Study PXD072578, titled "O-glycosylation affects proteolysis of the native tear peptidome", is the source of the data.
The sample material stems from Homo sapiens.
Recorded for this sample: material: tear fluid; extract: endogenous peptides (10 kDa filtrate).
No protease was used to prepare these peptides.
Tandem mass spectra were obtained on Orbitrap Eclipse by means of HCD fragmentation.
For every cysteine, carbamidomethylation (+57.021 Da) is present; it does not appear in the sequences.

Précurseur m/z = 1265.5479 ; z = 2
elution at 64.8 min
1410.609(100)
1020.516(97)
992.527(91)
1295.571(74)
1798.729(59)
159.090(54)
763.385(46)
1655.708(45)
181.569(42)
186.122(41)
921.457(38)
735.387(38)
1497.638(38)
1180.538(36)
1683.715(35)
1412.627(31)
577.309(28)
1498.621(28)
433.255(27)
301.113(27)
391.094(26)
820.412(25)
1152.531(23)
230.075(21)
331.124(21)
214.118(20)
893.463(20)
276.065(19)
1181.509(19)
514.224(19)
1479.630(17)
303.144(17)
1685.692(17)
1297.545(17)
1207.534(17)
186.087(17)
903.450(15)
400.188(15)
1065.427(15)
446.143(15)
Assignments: b3 at 433.255, b5 at 577.309, b6 at 763.385, b7 at 820.412, b8 at 921.457, b9 at 1020.516, b10 at 1180.538, b11 at 1295.571, b12 at 1410.609, b13 at 1497.638, b14 at 1683.715, b15 at 1798.729, b8-H2O at 903.450, b13-H2O at 1479.630, a6 at 735.387, a8 at 893.463, a9 at 992.527, internal AN at 186.087, internal NV-CO at 186.122, internal NV at 214.118, internal ND at 230.075, internal CD at 276.065, internal NDA at 301.113, internal DTN at 331.124, imm. W at 159.090
Assignment: LYRGSWGTVCDDSWDTNDANVV
Reliability: secure
PTMs: only the fixed ones | Monoisotopic mass: 2529.0867 Da | Precursor mass error: -2.1 ppm | Intensity explained: 74% | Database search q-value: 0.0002 | Source protein: Scavenger receptor cysteine-rich domain-containing protein DMBT1 (DMBT1, Q9UGM3)